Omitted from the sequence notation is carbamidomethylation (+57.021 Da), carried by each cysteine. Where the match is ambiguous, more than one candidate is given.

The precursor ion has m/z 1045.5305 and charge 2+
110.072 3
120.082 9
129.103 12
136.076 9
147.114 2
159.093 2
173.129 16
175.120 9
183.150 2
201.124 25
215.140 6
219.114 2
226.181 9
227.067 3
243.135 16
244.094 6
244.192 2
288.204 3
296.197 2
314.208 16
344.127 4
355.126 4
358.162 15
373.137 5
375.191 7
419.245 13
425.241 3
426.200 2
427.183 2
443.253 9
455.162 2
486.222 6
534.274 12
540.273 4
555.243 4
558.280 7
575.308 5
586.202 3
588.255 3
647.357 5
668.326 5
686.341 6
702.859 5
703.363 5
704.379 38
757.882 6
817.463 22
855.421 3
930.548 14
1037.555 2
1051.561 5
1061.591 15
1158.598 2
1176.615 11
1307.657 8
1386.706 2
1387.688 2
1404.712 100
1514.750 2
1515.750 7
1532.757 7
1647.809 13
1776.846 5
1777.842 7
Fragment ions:
  175.120 y1 +R
  288.204 y2 +L
  419.245 y3 +M
  534.274 y4 +D
  647.357 y5 +L
  704.379 y6 +G
  817.463 y7 +L
  930.548 y8 +L
  1061.591 y9 +M
  1176.615 y10 +D
  1307.657 y11 +M
  1404.712 y12 +P
  702.859 y12^2+
  1532.757 y13 +Q
  1647.809 y14 +D
  1776.846 y15 +E
  201.124 b2 +SI
  314.208 b3 +L
  443.253 b4 +E
  558.280 b5 +D
  686.341 b6 +Q
  1158.598 y10-H2O
  1386.706 y12-H2O
  1387.688 y12-NH3
  1514.750 y13-H2O
  1515.750 y13-NH3
  757.882 y13-H2O^2+
  296.197 b3-H2O
  425.241 b4-H2O
  540.273 b5-H2O
  668.326 b6-H2O
  173.129 a2
  215.140 LE-CO internal
  243.135 LE internal
  244.094 DQ internal
  344.127 PMD internal
  355.126 EDQ-H2O internal
  358.162 LED internal
  373.137 EDQ internal
  486.222 LEDQ internal
  588.255 PMDML internal
  703.363 y12^2+ 13C
  1777.842 y15 13C
Peptide call: SILEDQPMDMLLGLDMLR, 0.90
Chemical formula: C89H152N22O29S3; Theoretical neutral mass: 2089.0258 Da; Mass error: +9.9 ppm; Matched intensity: 84%; Protein match: Protein DDI1 homolog 1 (DDI1, Q8WTU0); Residues: 319-336; Organism: Homo sapiens; Measured neutral mass: 2089.046 Da; Order not shown by the fragments: S1-I2

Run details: The sample was taken from Homo sapiens. Method used for fragmentation: HCD.